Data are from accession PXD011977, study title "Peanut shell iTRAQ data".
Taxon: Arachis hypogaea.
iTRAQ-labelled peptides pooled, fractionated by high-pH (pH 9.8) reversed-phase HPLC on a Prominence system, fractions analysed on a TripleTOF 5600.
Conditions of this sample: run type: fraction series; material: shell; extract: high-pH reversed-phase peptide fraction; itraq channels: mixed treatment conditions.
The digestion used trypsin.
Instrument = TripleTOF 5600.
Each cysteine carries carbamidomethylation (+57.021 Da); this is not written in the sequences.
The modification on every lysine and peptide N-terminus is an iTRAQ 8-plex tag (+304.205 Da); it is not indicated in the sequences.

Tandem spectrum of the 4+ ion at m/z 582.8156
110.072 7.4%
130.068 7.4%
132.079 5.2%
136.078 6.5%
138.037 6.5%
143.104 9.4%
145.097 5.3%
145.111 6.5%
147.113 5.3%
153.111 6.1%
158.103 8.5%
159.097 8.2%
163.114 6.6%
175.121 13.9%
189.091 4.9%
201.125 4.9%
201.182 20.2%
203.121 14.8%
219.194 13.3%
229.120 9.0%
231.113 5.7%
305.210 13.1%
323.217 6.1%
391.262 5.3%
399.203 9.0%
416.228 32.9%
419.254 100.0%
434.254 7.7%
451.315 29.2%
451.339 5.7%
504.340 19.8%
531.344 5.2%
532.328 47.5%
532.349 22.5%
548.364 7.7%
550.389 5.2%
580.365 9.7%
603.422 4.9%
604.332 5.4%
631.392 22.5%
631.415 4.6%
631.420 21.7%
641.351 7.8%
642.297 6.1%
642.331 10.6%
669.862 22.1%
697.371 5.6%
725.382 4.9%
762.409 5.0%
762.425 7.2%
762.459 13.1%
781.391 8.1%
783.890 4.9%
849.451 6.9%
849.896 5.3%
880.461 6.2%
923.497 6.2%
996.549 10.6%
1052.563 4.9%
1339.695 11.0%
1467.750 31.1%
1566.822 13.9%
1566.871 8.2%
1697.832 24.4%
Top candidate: NIVMVEGGLDVVRPEPGSR (0.99)
Calculated mass: 2327.2574 Da
Share of listed intensity explained: 50%
Cleavages seen: 11 of 18
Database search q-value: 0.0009
Precursor neutral mass: 2327.233 Da
Marked peaks: 175.12 y1, 201.13 internal VE-CO, 229.12 internal VE, 391.26 a1, 399.20 y4-NH3, 416.23 y4, 419.25 b1, 504.34 a2, 532.35 b2, 603.42 a3, 604.33 y11-NH3²⁺, 631.42 b3, 641.35 y12²⁺, 642.33 y6, 669.86 y13²⁺, 725.38 y14-H2O²⁺, 762.46 b4, 781.39 y7-NH3, 849.45 y16²⁺, 880.46 y8-NH3, 996.55 y9, 1467.75 y14, 1566.82 y15, 1697.83 y16